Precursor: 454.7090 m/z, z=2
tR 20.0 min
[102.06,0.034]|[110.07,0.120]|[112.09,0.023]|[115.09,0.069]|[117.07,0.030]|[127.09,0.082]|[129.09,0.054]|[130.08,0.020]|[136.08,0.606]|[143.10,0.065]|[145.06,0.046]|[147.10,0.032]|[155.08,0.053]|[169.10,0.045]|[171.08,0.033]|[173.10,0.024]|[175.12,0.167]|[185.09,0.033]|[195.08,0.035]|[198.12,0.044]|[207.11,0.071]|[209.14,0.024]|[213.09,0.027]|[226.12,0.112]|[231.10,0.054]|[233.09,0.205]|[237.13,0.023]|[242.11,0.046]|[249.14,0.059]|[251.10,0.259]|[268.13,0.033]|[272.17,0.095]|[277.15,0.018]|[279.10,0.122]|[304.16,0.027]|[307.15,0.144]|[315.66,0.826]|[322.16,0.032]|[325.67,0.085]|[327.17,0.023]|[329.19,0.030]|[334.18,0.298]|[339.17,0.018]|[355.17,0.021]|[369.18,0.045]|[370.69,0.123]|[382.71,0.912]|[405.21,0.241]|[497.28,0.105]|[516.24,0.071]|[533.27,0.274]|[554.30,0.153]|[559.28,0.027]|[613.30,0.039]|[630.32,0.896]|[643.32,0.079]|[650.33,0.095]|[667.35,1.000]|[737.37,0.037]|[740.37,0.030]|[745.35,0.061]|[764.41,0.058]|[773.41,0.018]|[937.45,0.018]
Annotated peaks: 175.12: y1 +R; 304.16: y2 +E; 405.21: y3 +T; 533.27: y4 +Q; 630.32: y5 +P; 315.66: y5++; 745.35: y6 +D; 279.10: b2 +YD; 516.24: y4-NH3; 613.30: y5-NH3; 307.15: y5-NH3++; 251.10: a2; 185.09: int(DP-CO); 198.12: int(PQ-CO); 213.09: int(DP); 226.12: int(PQ); 231.10: int(TE); 327.17: int(PQT); 102.06: imm(E); 112.09: imm(R-NH3); 136.08: imm(Y)
Best candidate: YDPQTER [0.99]
Formula: C38H57N11O15
Theoretical neutral mass: 907.4036 Da
Error: -0.1 ppm
Explained intensity: 48%
Bonds covered: 6 of 6
Stretches of unproven order: none

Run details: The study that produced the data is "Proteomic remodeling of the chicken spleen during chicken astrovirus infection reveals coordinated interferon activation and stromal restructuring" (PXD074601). The sample comes from Gallus gallus. Sample details: strain: specific-pathogen-free White Leghorn; material: spleen; time: 4 days post-infection. For digestion, trypsin was used. Analysis was carried out on Q Exactive.